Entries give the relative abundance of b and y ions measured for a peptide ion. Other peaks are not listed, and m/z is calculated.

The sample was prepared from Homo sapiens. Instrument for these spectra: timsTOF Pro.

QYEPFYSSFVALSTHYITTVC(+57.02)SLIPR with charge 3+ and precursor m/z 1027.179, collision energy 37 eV
292.129 694 b2+
421.172 999 b3+
730.390 961 y12++
879.412 862 b15++
880.972 435 y15++
1126.591 602 y20++
1159.650 732 y10+
1281.657 420 y22++
1330.183 526 y23++

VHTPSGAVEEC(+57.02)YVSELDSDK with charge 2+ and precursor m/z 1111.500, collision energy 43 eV
237.135 894 b2+
338.182 810 b3+
349.172 999 y3+
464.199 883 y4+
577.283 789 y5+
579.289 326 b6+
749.394 683 b8+
793.357 652 y7+
892.426 515 y8+
1344.562 210 y11+

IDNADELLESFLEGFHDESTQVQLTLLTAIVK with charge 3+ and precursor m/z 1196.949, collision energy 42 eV
343.161 562 b3+
414.198 568 b4+
430.302 756 y4+
529.225 768 b5+
531.350 631 y5+
644.434 337 y6+
658.268 275 b6+
757.518 643 y7+
771.352 999 b7+
858.566 606 y8+
884.436 350 b8+
915.931 456 b16++
948.525 250 y17++
971.650 337 y9+
1013.479 562 b9+
1037.966 912 b18++
1050.570 537 y19++
1099.708 219 y10+
1100.511 81 b10+
1115.092 662 y20++
1171.634 705 y21++
1198.777 512 y11+
1245.569 724 b22++
1288.684 506 y23++
1309.598 631 b23++
1353.205 112 y24++

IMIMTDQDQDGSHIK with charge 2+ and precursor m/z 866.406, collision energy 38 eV
245.132 745 b2+
358.216 999 b3+
397.256 679 y3+
489.256 434 b4+
541.309 385 y5+
784.395 450 y7+
833.390 549 b7+
948.417 401 b8+
1027.480 319 y9+
1142.507 696 y10+
1243.555 688 y11+
1374.595 82 y12+

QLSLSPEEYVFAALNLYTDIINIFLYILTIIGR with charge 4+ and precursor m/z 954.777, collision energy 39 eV
232.140 414 y2+
345.224 999 y3+
458.309 485 y4+
559.356 674 y5+
672.440 402 y6+
755.393 349 b7+
785.524 715 y7+
884.436 414 b8+
948.588 461 y8+
1021.090 296 y17++
1134.654 272 y19++
1146.568 384 b10+
1208.740 384 y10+

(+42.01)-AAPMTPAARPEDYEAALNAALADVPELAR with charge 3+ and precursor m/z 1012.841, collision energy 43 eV
413.185 396 b4+
488.283 381 y4+
514.233 348 b5+
563.317 816 y11++
585.336 569 y5+
620.338 478 y12++
676.880 565 y13++
684.404 690 y6+
753.360 657 b8+
771.848 68 b14++
799.431 396 y7+
807.367 478 b15++
842.885 545 b16++
870.468 348 y8+
899.427 517 b17++
909.461 290 b9+
956.449 405 b18++
983.552 415 y9+
991.967 999 b19++
1027.486 396 b20++
1054.589 227 y10+
1084.028 357 b21++
1125.626 208 y11+
1135.556 217 b11+
1239.669 256 y12+
1352.753 169 y13+

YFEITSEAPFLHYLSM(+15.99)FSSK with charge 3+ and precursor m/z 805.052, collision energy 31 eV
311.139 999 b2+
440.182 400 b3+
553.266 333 b4+
654.313 360 b5+
772.384 406 y13++
880.422 766 y15++
930.945 559 y16++
987.487 480 y17++
1052.009 579 y18++

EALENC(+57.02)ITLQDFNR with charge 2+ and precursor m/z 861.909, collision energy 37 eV
289.162 387 y2+
314.171 496 b3+
436.230 452 y3+
443.214 376 b4+
551.257 742 y4+
557.257 780 b5+
679.316 999 y5+
717.287 428 b6+
792.400 298 y6+
830.371 144 b7+
893.448 595 y7+
931.419 192 b8+
1006.532 404 y8+
1044.503 34 b9+
1166.562 147 y9+
1280.605 253 y10+

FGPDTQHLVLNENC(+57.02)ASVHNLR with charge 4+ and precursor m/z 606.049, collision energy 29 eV
288.203 477 y2+
363.206 634 y6++
392.175 651 b7++
398.725 954 y7++
402.246 999 y3+
448.717 573 b8++
478.740 679 y8++
518.225 51 b5+
535.762 477 y9++
539.305 337 y4+
554.793 522 b10++
600.283 730 y10++
638.373 696 y5+
657.304 500 y11++
713.846 701 y12++
725.405 505 y6+
733.357 314 b13++
763.381 449 y13++
783.342 281 b7+
796.442 270 y7+
819.923 488 y14++
888.452 303 y15++
956.473 449 y8+
995.495 213 b9+
1060.519 427 y18++
1070.516 225 y9+
1313.602 342 y11+